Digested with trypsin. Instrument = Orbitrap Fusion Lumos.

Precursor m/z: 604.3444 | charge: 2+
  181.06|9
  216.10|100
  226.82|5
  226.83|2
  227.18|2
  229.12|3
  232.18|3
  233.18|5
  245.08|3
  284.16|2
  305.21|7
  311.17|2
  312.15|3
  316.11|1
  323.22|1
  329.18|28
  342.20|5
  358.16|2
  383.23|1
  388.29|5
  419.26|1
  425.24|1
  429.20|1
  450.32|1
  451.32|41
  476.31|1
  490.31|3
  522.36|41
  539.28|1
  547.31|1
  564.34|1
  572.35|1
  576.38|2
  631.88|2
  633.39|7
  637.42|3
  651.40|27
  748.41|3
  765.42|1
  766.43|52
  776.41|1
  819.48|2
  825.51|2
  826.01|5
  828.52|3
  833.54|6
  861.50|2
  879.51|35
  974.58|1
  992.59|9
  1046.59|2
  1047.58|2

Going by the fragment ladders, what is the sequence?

Charge 2+ and m/z 604.3444 put the neutral mass of the precursor at 1206.674 Da.

The y-ion series, read from the C-terminus, with a start of 19.018 (water plus a proton):
y1 451.32: +432.30 = K(+304.21)
y2 522.36: +71.04 = A
y3 651.40: +129.04 = E
y4 766.43: +115.03 = D
y5 879.51: +113.08 = L/I
y6 992.59: +113.08 = L/I
The gap from the last y ion to the whole peptide (MH+) is 215.09, which corresponds to a mass that would fit N + T, or Q + S

For the b series, read from the N-terminus and start from a proton (1.007):
b2 216.10: +215.09 = a mass that would fit N + T, or Q + S
b3 329.18: +113.08 = L/I

Together the steps give [gap 215.09]LLDEAK[+304.2071], with each open stretch written as its mass. Each L may be isoleucine.

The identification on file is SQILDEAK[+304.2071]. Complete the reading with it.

215.09 = SQ (calculated 215.091)
Calculated mass 1206.678 Da; observed 1206.674 Da.

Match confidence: almost certain, 99%
What each peak is: 216.10 b2, 766.43 y4, 451.32 y1, 522.36 y2, 879.51 y5, 329.18 b3, 651.40 y3, 992.59 y6, 305.21 intact tag, 633.39 y3-H2O, 342.20 internal ILD, 312.15 b3-NH3, 229.12 internal LD, 245.08 internal DE, 748.41 y4-H2O, 861.50 y5-H2O, 358.16 internal LDE, 227.18 internal IL, 311.17 b3-H2O, 316.11 internal DEA, 429.20 internal LDEA, 425.24 b4-NH3, 539.28 b5-H2O, 974.58 y6-H2O